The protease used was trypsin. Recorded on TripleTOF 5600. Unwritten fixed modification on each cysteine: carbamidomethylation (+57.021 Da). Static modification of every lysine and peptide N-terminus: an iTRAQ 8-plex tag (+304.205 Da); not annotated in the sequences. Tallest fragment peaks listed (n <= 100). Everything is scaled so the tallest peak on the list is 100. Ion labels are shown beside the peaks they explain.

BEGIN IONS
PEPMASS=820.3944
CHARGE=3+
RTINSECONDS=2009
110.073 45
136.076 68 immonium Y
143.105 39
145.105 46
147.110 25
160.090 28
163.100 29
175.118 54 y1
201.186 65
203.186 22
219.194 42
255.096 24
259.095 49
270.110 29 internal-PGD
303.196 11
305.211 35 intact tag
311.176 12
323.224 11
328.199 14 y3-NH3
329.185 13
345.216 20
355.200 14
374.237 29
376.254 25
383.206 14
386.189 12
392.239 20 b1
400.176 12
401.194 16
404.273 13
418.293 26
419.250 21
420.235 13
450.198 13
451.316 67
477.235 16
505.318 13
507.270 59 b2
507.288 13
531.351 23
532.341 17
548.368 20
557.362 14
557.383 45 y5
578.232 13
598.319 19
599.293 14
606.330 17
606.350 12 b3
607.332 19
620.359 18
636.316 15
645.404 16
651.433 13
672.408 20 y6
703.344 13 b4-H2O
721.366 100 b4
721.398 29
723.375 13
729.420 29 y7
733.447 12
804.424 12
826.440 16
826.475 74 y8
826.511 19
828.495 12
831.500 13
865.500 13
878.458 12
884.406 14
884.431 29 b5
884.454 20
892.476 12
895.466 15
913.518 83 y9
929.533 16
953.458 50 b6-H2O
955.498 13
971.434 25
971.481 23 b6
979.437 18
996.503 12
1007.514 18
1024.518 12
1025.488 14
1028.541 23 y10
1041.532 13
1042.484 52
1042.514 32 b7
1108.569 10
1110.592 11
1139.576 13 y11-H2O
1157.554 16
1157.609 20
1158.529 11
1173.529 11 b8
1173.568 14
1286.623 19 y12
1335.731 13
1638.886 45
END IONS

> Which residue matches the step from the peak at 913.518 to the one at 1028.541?
The step is 115.023; aspartate (D) has residue mass 115.027 and matches it.

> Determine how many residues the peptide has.
Number of residues: 20.

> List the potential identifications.
SDVDYSAMEEDSPGDLVGLR - 0.99

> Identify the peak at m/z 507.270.
m/z 507.270, ion b2, the first 2 residues (SD), charge 1+.

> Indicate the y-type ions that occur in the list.
y1, y5, y6, y7, y8, y9, y10 and y12.

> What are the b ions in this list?
b1, b2, b3, b4, b5, b6, b7 and b8.